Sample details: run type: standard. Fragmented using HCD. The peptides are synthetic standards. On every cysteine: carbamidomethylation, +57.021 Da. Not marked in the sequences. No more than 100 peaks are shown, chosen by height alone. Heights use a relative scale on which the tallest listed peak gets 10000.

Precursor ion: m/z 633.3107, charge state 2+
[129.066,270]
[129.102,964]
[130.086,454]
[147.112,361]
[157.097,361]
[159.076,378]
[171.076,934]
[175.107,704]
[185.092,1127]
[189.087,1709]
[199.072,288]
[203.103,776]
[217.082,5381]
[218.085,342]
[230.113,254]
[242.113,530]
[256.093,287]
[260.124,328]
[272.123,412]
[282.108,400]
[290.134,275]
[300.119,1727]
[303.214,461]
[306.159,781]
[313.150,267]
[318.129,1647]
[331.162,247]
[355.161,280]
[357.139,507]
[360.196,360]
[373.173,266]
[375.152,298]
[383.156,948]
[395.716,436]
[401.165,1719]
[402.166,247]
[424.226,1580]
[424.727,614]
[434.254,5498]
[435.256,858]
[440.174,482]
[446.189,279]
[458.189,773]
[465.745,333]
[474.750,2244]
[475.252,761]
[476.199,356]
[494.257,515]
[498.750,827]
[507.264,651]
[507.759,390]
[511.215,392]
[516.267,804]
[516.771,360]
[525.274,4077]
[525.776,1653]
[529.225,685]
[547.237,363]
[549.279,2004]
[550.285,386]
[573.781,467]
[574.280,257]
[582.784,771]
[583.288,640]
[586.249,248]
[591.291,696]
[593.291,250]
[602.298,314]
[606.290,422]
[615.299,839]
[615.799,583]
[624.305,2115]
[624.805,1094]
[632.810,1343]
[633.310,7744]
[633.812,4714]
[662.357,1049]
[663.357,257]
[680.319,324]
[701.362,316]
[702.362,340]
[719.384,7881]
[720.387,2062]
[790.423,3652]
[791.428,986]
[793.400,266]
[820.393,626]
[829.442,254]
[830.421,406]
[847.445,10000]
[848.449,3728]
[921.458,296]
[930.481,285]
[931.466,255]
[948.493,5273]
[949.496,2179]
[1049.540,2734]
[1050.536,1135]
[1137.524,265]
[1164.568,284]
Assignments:
* 147.112 = y1
* 303.214 = y2
* 434.254 = y3
* 549.279 = y4
* 719.384 = y6
* 360.196 = y6^2
* 790.423 = y7
* 395.716 = y7^2
* 847.445 = y8
* 424.226 = y8^2
* 948.493 = y9
* 474.750 = y9^2
* 1049.540 = y10
* 525.274 = y10^2
* 1164.568 = y11
* 582.784 = y11^2
* 217.082 = b2
* 318.129 = b3
* 476.199 = b5
* 547.237 = b6
* 129.102 = y1-18
* 130.086 = y1-17
* 702.362 = y6-17
* 829.442 = y8-18
* 830.421 = y8-17
* 930.481 = y9-18
* 931.466 = y9-17
* 465.745 = y9-18^2
* 516.267 = y10-18^2
* 573.781 = y11-18^2
* 199.072 = b2-18
* 300.119 = b3-18
* 401.165 = b4-18
* 458.189 = b5-18
* 529.225 = b6-18
* 586.249 = b7-18
* 189.087 = a2
* 290.134 = a3
* 624.305 = precursor-18^2
* 633.310 = precursor^2
* 129.066 = internal GA
* 159.076 = internal TG
* 175.107 = internal TT-28
* 185.092 = internal TT-18
* 203.103 = internal TT
* 230.113 = internal TGA
* 242.113 = internal TTG-18
* 260.124 = internal TTG
* 331.162 = internal TTGA
* 375.152 = internal DTTG
* 218.085 = b2 M+1
* 402.166 = b4-18 M+1
* 424.727 = y8^2 M+1
* 435.256 = y3 M+1
* 475.252 = y9^2 M+1
* 516.771 = y10-18^2 M+1
* 525.776 = y10^2 M+1
* 550.285 = y4 M+1
* 574.280 = y11-18^2 M+1
* 583.288 = y11^2 M+1
* 624.805 = precursor-18^2 M+1
* 633.812 = precursor^2 M+1
* 720.387 = y6 M+1
* 791.428 = y7 M+1
* 848.449 = y8 M+1
* 949.496 = y9 M+1
* 1050.536 = y10 M+1
Peptide call: TDTTGAGLDMRK
ID confidence: 99%
Modified residues: none | Molecular formula: C50H88N16O20S | Monoisotopic mass: 1264.6082 Da | Precursor error: -1.0 ppm | Explained intensity: 86% | Precursor neutral mass: 1264.607 Da | Order not shown by the fragments: G7-L8